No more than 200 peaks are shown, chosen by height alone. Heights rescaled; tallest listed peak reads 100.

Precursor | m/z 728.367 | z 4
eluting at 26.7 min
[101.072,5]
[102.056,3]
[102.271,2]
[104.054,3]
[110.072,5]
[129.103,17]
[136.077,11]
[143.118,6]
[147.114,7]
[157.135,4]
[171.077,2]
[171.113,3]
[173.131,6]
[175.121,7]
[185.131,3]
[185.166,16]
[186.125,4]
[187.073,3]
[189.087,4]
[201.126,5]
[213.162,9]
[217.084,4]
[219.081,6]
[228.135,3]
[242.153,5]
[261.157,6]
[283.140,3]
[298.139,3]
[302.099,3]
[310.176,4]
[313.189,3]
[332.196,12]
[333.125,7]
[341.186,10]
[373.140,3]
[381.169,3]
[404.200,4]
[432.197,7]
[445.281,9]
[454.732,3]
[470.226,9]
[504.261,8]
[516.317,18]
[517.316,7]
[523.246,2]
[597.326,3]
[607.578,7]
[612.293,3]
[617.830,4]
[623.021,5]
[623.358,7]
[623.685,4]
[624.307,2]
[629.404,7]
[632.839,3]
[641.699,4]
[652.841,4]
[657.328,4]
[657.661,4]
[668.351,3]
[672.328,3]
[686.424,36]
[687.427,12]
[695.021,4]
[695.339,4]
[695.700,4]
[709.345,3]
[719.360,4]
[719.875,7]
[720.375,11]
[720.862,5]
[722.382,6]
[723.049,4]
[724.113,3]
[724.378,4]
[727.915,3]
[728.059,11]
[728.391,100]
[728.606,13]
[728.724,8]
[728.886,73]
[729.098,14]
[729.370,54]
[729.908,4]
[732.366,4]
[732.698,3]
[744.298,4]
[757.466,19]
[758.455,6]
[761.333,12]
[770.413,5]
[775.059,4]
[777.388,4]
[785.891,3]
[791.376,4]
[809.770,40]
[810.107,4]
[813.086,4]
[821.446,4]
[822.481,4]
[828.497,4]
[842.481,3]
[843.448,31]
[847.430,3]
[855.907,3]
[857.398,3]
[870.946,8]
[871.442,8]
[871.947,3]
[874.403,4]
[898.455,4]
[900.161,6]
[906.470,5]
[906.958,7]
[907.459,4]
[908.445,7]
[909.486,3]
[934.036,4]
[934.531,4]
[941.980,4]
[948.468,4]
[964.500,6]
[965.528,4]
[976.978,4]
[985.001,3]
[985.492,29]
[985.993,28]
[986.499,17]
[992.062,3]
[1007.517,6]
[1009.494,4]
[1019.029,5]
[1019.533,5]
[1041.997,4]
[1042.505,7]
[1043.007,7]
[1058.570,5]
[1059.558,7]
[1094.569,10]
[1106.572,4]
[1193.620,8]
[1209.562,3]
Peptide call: MSNVSNQLSSGYKINSAADDAAGLAIANK, probability 99%
Chemical formula: C121H200N36O45S
Intensity explained: 24%
Cleavages seen: 16 of 28
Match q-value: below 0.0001
Source protein: Flagellin (DEACI_2053, A0A8S0Y4S5)
Protein's organism: Acididesulfobacillus acetoxydans
Precursor neutral mass: 2909.439 Da
Order not fixed by the main ion series: M1-S2, S5-Q7, S9-S16
Fragment annotation:
| m/z | ion |
|---|---|
| 147.114 | y1 |
| 261.157 | y2 |
| 332.196 | y3 |
| 445.281 | y4 |
| 516.317 | y5 |
| 629.404 | y6 |
| 686.424 | y7 |
| 757.466 | y8 |
| 828.497 | y9 |
| 1058.570 | y11 |
| 1019.029 | y21++ |
| 219.081 | b2 |
| 333.125 | b3 |
| 432.197 | b4 |
| 761.333 | b7 |
| 874.403 | b8 |
| 855.907 | b16++ |
| 1041.997 | b20++ |
| 129.103 | y1-H2O |
| 744.298 | b7-NH3 |
| 857.398 | b8-NH3 |
| 404.200 | a4 |
| 724.113 | precursor-NH3++++ |
| 242.153 | internal-AGL |
| 302.099 | internal-ADD |
| 313.189 | internal-AAGL |
| 373.140 | internal-AADD |
| 101.072 | imm Q |
| 104.054 | imm M |
| 136.077 | imm Y |
| 517.316 | y5 isotope |
| 687.427 | y7 isotope |
| 1019.533 | y21++ isotope |
| 1042.505 | b20++ isotope |
| 1043.007 | b20++ 2nd isotope |

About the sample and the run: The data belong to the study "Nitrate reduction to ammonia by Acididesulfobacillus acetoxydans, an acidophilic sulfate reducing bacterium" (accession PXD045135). The sample originates from Acididesulfobacillus acetoxydans. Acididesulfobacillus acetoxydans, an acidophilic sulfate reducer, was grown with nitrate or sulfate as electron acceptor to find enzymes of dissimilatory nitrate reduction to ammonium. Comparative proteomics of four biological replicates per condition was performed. Enzyme: trypsin. Recorded with HCD fragmentation (instrument: Orbitrap Exploris 480).